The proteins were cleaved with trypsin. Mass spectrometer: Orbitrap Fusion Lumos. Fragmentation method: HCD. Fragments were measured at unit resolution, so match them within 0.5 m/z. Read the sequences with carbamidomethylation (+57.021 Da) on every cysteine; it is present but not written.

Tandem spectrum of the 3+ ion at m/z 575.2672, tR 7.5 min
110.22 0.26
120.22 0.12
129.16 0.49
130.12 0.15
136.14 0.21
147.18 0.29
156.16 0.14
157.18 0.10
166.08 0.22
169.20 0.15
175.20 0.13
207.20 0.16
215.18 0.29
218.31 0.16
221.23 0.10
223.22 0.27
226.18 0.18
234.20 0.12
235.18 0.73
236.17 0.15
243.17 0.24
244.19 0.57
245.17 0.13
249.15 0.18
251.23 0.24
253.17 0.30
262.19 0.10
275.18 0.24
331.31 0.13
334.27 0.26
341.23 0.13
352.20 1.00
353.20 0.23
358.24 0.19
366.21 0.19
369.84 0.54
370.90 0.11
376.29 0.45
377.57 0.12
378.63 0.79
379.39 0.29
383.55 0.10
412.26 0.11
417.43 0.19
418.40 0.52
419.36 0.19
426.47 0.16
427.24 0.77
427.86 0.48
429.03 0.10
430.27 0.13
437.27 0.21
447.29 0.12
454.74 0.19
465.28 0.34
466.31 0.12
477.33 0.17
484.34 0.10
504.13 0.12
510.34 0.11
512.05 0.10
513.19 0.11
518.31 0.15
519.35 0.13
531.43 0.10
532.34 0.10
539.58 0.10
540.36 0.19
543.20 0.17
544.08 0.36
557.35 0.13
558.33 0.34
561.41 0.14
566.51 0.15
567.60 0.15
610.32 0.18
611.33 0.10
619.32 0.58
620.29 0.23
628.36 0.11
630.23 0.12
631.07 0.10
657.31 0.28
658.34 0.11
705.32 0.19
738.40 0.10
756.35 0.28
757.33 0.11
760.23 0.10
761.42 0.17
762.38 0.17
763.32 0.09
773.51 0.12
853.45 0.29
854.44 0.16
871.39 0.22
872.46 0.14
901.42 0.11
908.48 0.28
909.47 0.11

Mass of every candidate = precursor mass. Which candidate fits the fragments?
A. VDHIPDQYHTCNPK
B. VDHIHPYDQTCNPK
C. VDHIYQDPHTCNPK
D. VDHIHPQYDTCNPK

C = VDHIYQDPHTCNPK. b and y ions with a match: 12 for A, 11 for B, 16 for C and 11 for D.

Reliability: 99%
Marked peaks:
y1-H2O: 129.16
Y immonium: 136.14
y1: 147.18
b2: 215.18
y2-H2O: 226.18
y2: 244.19
y3-NH3: 341.23
b3: 352.20
b3+i: 353.20
y3: 358.24
b6(2+) or y6(2+): 378.63
y7(2+): 427.24
b4-H2O: 447.29
b4: 465.28
b4+i: 466.31
y4: 518.31
b5-H2O: 610.32
y5: 619.32
y5+i: 620.29
b5: 628.36
b6-H2O or y6-H2O: 738.40
y6: 756.35
y6+i: 757.33
y7: 853.45
y7+i: 854.44
b7: 871.39
b7+i: 872.46